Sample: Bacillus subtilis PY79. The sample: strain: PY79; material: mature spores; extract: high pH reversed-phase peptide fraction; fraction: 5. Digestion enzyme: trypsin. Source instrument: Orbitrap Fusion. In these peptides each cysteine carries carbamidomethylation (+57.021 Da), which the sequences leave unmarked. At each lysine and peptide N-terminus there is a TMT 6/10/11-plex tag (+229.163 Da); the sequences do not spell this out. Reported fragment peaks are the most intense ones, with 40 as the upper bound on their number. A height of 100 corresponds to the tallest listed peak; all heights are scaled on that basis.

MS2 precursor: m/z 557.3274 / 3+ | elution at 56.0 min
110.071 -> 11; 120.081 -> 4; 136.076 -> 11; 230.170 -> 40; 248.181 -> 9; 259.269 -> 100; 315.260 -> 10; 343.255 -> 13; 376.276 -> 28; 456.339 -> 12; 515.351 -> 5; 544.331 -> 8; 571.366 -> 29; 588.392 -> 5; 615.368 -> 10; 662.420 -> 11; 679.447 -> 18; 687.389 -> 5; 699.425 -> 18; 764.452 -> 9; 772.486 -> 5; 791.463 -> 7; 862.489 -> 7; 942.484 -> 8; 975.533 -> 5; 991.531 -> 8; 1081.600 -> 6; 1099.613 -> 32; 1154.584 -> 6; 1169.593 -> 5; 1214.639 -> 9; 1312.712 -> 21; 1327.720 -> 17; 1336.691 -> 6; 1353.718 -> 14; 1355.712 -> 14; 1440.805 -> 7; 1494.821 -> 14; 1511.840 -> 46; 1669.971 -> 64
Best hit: IIDQYEFRK (confident)
Calculated mass: 1668.9605 Da; Error: -0.1 ppm; Share of listed intensity explained: 53%; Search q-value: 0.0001; From protein: Probable butyrate kinase (buk, P54532); Protein positions: 49-57; Measured neutral mass: 1668.960 Da; Order taken from the database: F7-R8
Peaks accounted for: {"1669.971": "precursor", "230.170": "whole tag", "1099.613": "y6", "571.366": "b3", "376.276": "y1", "679.447": "y3", "699.425": "b4", "1327.720": "y8", "343.255": "b1", "456.339": "b2", "136.076": "Imm-Y", "662.420": "y3-17", "315.260": "a1", "1214.639": "y7", "991.531": "b6", "791.463": "y4-17", "862.489": "b5", "1081.600": "y6-18", "515.351": "y2-17", "120.081": "Imm-F"}